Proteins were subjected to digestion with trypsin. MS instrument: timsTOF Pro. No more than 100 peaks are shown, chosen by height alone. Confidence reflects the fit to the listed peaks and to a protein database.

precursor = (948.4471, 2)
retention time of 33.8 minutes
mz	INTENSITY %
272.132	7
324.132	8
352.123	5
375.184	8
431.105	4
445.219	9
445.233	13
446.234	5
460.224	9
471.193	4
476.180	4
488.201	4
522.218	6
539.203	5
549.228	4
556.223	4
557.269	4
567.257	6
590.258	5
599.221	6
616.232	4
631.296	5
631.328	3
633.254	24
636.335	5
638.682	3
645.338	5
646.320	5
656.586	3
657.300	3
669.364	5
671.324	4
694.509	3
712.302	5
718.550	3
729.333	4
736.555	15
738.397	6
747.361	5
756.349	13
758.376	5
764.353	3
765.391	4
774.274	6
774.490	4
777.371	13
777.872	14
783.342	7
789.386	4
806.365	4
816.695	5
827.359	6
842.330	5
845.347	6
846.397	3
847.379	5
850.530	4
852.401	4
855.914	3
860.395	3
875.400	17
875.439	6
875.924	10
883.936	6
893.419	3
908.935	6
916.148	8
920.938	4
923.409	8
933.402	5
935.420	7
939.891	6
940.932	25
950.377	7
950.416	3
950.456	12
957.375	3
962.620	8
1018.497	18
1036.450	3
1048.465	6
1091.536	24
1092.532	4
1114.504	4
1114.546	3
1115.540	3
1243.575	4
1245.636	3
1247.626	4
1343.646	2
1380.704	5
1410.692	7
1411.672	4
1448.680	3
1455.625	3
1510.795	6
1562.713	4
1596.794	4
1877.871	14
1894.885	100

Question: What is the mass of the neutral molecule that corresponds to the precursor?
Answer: 1894.880 Da, where the mass equals 2 times (m/z − 1.00728).

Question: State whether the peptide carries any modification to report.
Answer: No modification to report.

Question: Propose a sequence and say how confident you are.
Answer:
* NANSTYLNGRPFGENLE	0.99

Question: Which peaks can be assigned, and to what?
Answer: 272.13 -> a3, 375.18 -> y3, 471.19 -> b5-17, 488.20 -> b5, 633.25 -> b6-18, 764.35 -> b7, 847.38 -> y15-17^2, 855.91 -> y15^2, 860.40 -> b8-18, 935.42 -> b9, 1018.50 -> y9, 1091.54 -> b10, 1092.53 -> b10 M+1, 1114.55 -> y10-18, 1115.54 -> y10-18 M+1, 1245.64 -> y11, 1596.79 -> y14

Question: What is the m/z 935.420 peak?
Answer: m/z 935.420: b9, the first 9 residues (NANSTYLNG), charge 1+.

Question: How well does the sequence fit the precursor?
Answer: The calculated m/z is 948.4478, so the error is -0.7 ppm.

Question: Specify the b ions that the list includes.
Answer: b5, b7, b9 and b10.